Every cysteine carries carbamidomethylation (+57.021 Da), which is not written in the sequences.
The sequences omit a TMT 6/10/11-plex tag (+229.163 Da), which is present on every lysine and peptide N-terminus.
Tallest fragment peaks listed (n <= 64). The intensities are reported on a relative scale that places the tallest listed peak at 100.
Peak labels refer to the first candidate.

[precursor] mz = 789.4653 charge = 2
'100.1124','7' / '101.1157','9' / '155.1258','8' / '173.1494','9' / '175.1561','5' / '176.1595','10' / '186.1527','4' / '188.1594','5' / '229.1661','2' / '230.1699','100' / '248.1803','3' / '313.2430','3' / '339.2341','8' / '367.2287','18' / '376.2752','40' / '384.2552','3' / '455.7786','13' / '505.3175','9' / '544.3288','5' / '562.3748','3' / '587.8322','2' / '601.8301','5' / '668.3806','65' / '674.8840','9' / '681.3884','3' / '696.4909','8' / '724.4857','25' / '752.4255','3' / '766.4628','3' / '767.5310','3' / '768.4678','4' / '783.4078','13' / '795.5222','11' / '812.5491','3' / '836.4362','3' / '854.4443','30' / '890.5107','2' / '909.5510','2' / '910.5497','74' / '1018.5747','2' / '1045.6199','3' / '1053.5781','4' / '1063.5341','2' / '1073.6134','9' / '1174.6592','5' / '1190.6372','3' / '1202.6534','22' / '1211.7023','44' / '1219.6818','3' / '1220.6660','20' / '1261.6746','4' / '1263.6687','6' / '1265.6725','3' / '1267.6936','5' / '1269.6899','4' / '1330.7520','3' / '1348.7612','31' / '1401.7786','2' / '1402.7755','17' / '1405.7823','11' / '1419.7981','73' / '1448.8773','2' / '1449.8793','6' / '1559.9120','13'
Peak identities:
cleaved tag 230.17
a1 339.23
b1 367.23
y1 376.28
b4++ 455.78
y2 505.32
internal-KAD 544.33
b6++ 601.83
y3 668.38
a2 696.49
b2 724.49
a3 767.53
y4 783.41
b3 795.52
y5-H2O 836.44
y5 854.44
b4 910.55
a5 1045.62
b5 1073.61
a6 1174.66
b6 1202.65
y6 1211.70
First choice: HKADYEK, near certain
Modifications: only the fixed ones
Bonds covered: 6 of 6
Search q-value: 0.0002
Measured neutral mass: 1576.916 Da

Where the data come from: The sample was obtained from Staphylococcus aureus. Recorded for this sample: tmt mix: ticagrelor doses and temperatures (2D thermal proteome profiling). Peptides were produced with trypsin as the protease. Spectra from Q Exactive.